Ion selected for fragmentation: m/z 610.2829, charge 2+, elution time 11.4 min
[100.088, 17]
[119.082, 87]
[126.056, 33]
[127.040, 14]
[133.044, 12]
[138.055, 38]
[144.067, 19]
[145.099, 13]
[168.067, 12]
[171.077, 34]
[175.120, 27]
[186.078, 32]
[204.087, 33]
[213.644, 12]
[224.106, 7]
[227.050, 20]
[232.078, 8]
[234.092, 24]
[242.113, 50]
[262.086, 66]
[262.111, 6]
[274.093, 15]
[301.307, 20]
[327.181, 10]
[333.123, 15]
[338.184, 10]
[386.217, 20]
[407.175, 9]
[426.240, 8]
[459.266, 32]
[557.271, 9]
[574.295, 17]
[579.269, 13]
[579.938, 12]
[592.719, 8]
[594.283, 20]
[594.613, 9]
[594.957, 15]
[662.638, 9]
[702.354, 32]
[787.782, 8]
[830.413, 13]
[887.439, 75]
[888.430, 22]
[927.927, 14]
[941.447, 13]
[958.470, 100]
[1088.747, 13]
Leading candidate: TC(cam)AGQQDNGIR
Confidence: 99%
Modifications: carbamidomethylation on C2
Calculated monoisotopic mass: 1218.5411 Da
Bonds covered: 7 of 10
From protein: Cartilage intermediate layer protein 1 (CILP, O75339)
Organism: Homo sapiens
Observed mass: 1218.551 Da
Peak annotations:
  175.120 y1
  459.266 y4
  574.295 y5
  702.354 y6
  830.413 y7
  887.439 y8
  958.470 y9
  262.086 b2
  333.123 b3
  557.271 y5-NH3
  941.447 y9-NH3
  234.092 a2
  133.044 imm C(cam)

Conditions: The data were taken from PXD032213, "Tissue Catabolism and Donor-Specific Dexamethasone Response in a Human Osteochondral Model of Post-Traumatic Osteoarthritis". The sample was sourced from Homo sapiens. Experimental condition: material: articular cartilage; clinical group: normal (Collins grade 0-1); treatment: no treatment; time: 21 days culture; medium: low-glucose phenol red-free DMEM. Protease for the digest: trypsin. Tandem mass spectra were obtained on Q Exactive HF-X by means of HCD fragmentation.